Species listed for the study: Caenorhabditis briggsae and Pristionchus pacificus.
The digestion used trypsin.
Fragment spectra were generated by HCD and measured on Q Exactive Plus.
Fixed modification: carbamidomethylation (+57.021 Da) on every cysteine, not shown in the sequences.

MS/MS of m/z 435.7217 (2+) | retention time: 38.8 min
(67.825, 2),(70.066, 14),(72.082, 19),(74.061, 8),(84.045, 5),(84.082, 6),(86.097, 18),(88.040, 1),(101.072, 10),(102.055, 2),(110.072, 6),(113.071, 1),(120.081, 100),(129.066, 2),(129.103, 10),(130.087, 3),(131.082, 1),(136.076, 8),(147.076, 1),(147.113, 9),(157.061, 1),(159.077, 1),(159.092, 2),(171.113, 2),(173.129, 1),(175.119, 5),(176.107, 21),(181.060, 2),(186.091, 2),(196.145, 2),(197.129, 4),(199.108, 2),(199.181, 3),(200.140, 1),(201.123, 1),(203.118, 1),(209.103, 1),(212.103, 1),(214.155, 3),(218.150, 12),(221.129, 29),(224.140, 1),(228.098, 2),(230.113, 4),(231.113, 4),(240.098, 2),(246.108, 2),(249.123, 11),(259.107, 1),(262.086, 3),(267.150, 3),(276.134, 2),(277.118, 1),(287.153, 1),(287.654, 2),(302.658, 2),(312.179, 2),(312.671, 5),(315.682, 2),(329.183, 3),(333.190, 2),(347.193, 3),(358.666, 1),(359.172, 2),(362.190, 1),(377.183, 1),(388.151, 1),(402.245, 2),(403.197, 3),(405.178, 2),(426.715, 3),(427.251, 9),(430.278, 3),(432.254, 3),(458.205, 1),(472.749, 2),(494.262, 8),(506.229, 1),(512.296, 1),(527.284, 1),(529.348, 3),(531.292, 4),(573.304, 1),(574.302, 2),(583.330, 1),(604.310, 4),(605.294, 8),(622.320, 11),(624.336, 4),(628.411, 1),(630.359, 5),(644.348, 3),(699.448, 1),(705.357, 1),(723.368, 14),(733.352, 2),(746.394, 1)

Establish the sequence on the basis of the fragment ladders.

The precursor, m/z 435.7217 with charge state 2+, has neutral mass 869.429 Da.

y fragments, read from the C-terminus, starting with one water and one proton (19.018):
y1 147.113: +128.095 = K
y2 218.150: +71.037 = A
y3 347.193: +129.043 = E
y4 494.262: +147.069 = F
y5 622.320: +128.058 = Q
y6 723.368: +101.048 = T
End of the y ladder to MH+: 147.07 = F

Beginning at a proton (1.007), read the b ions from the N-terminus:
b2 249.123: +248.116 = tentatively F + T, order unknown
b3 377.183: +128.060 = Q

The spectrum matches FTQFEAK, whose calculated mass is 869.428 Da.

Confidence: 99%
Peak annotations:
74.061 imm. T
84.045 imm. E-H2O
84.082 imm. K-NH3
101.072 imm. Q
102.055 imm. E
120.081 imm. F
129.103 y1-H2O+
130.087 y1-NH3+
147.113 y1+
200.140 y2-H2O+
201.123 y2-NH3+
212.103 internal-TQ-H2O
218.150 y2+
221.129 a2+
230.113 internal-TQ
231.113 b2-H2O+
249.123 b2+
259.107 internal-FE-H2O
276.134 internal-QF
277.118 internal-FE
302.658 y5-H2O++
329.183 y3-H2O+
347.193 y3+
359.172 b3-H2O+
362.190 y6++
377.183 b3+
405.178 internal-QFE
426.715 precursor-H2O++
494.262 y4+
506.229 internal-TQFE
604.310 y5-H2O+
605.294 y5-NH3+
622.320 y5+
705.357 y6-H2O+
723.368 y6+
Another precursor seems to contribute: NM[Oxidation]VPTYATVHR (3+, m/z 435.55): y1+ 175.119, b2+ 262.086, y2+ 312.179, b4+ 458.205, y4+ 512.296, y5+ 583.330, y6+ 746.394